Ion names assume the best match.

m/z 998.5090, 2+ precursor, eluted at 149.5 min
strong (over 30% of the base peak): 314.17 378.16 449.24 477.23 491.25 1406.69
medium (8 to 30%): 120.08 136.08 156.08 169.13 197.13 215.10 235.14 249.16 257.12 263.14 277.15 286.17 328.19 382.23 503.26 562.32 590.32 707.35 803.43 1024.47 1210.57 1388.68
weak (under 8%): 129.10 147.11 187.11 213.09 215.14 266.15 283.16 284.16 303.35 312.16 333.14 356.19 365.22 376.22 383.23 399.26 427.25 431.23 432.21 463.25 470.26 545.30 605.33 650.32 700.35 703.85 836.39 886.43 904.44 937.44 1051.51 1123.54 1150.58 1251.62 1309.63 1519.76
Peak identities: 120.08 is immonium F; 136.08 is immonium Y; 156.08 is y1; 169.13 is int. PV-CO; 187.11 is a2; 197.13 is int. PV; 215.10 is b2; 235.14 is int. VY-CO; 249.16 is int. YI-CO; 257.12 is y2; 263.14 is int. VY; 266.15 is int. PVS-H2O; 277.15 is int. YI; 284.16 is int. PVS; 286.17 is a3; 314.17 is b3; 356.19 is y3; 376.22 is int. VYI; 378.16 is int. DVY; 383.23 is int. PVSV; 449.24 is a4; 470.26 is int. PVSVS; 477.23 is b4; 491.25 is int. DVYI; 503.26 is y4; 562.32 is a5; 590.32 is b5; 650.32 is y5; 703.85 is y13++; 707.35 is y6; 836.39 is y7; 937.44 is y8; 1024.47 is y9; 1123.54 is y10; 1210.57 is y11; 1309.63 is y12; 1388.68 is y13-H2O; 1406.69 is y13; 1519.76 is y14
Sequence: VDVYIPVSVSTEGFFVTH (0.99)
Chemical formula: C94H138N20O28; Calculated mass: 1994.9989 Da; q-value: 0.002; Peptide ends: one end was not made by the enzyme; Residues whose order the peaks leave open: V1-D2

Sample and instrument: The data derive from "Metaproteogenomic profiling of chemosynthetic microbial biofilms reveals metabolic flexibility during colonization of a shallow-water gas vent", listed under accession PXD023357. The sample: organism: microbial mat metagenome (Epsilon- and Gammaproteobacteria); material: filamentous microbial biofilm; setting: shallow-water marine gas vent, about 3 m depth; extract: total protein, Laemmli buffer and urea, in-gel trypsin digest; method: label-free nanoLC-MS/MS, C18, Q Exactive HF, data-dependent acquisition. Enzymatic digestion was performed using trypsin.